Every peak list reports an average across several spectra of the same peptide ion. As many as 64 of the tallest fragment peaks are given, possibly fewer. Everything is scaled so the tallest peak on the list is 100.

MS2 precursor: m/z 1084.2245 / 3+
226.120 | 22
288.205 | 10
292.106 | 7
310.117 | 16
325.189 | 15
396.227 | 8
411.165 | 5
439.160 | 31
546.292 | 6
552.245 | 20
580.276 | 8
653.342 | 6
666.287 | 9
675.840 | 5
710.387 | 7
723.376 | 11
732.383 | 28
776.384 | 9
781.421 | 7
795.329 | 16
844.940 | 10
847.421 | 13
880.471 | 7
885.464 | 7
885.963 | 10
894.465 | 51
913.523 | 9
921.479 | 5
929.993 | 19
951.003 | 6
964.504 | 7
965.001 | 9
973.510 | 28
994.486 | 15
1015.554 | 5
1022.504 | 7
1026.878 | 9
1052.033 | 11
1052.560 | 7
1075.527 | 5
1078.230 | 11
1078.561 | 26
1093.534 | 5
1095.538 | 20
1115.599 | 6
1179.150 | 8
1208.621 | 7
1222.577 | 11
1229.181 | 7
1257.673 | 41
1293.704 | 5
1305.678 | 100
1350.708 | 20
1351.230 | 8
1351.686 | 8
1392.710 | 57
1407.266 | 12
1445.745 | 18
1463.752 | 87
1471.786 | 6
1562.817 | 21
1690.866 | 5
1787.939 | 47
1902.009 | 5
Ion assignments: 226.120 = int. PQ, 288.205 = y2, 292.106 = b3-H2O, 310.117 = b3, 325.189 = int. PQV, 396.227 = int. PQVA, 411.165 = a4, 439.160 = b4, 546.292 = y4, 552.245 = b5, 653.342 = y11^2, 666.287 = b6, 675.840 = b12^2, 723.376 = b13-H2O^2, 732.383 = b13^2, 776.384 = y6, 795.329 = b7, 844.940 = b15^2, 847.421 = y7, 885.464 = b16-H2O^2, 885.963 = b16-NH3^2, 894.465 = b16^2, 921.479 = b17-NH3^2, 929.993 = b17^2, 951.003 = y17^2, 964.504 = b18-H2O^2, 965.001 = b18-NH3^2, 973.510 = b18^2, 994.486 = y8, 1022.504 = b9, 1026.878 = y27^3, 1075.527 = b10-H2O, 1078.230 = prec-H2O^3, 1078.561 = prec-H2O^3 isotope, 1093.534 = b10, 1095.538 = y9, 1179.150 = y21^2, 1208.621 = y10, 1222.577 = b11, 1305.678 = y11, 1392.710 = y12, 1445.745 = b13-H2O, 1463.752 = b13, 1562.817 = y14, 1690.866 = y15, 1787.939 = b16
Plausible peptides:
#1 GDHELNEVKAEKLPQVASPLTFATEEEIR	99%
Explained intensity: 82%
Bond coverage: 24 of 28
From protein: Proline--tRNA ligase (proS, P16659)
Residues: 300-328
Protein's organism: Escherichia coli
Residues whose order the peaks leave open: G1-D2, T24-E25, I28-R29

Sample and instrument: The sample analysed here came from Escherichia coli. The data were collected using HCD fragmentation.